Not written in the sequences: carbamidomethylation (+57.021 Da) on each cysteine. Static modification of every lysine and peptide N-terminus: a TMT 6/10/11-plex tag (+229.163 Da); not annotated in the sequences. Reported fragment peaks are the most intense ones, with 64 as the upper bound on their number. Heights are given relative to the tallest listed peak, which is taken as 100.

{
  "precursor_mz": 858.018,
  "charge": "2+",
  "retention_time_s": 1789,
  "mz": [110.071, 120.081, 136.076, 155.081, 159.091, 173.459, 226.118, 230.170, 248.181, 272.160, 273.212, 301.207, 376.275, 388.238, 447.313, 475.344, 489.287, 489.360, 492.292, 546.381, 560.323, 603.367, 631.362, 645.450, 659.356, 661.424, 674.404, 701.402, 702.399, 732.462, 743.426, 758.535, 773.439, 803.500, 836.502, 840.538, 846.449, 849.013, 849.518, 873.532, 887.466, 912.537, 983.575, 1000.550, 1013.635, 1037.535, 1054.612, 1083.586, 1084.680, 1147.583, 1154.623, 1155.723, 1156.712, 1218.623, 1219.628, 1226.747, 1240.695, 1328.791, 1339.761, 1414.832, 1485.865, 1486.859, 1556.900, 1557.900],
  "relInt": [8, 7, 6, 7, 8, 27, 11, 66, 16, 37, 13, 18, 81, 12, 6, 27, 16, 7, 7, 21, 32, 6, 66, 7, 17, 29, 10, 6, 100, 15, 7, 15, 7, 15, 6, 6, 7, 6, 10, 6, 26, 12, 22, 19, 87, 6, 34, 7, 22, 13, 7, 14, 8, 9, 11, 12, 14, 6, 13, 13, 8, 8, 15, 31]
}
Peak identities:
y1 +K: 376.275
y2 +V: 475.344
y3 +W: 661.424
y4 +A: 732.462
y5 +A: 803.500
y7 +PL: 1013.635
y8 +A: 1084.680
y10 +AA: 1226.747
y12 +ST: 1414.832
b1 +A: 301.207
b2 +S: 388.238
b3 +T: 489.287
b4 +A: 560.323
b5 +A: 631.362
b6 +A: 702.399
b8 +PL: 912.537
b9 +A: 983.575
b10 +A: 1054.612
b11 +W: 1240.695
b12 +V: 1339.761
a1: 273.212
a5: 603.367
a6: 674.404
precursor-18^2: 849.013
imm(W): 159.091
intact tag: 230.170
precursor-18^2 M+1: 849.518
Candidates:
1. ASTAAAPLAAWVK | secure, 99%
Share of listed intensity explained: 64%
Bond coverage: 11 of 12
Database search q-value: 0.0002
Protein: Cytoplasmic dynein 2 heavy chain 1 (DYNC2H1, Q8NCM8)
Residues: 3082-3094
Species: Homo sapiens
Precursor neutral mass: 1714.021 Da

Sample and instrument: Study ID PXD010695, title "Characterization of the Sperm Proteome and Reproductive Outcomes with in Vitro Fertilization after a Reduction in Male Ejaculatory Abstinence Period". Sample species: Homo sapiens. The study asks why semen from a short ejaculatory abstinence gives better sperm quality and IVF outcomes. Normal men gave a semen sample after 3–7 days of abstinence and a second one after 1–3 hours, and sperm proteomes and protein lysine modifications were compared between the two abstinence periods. The digest was prepared with trypsin. Run on Orbitrap Fusion, fragmented with HCD.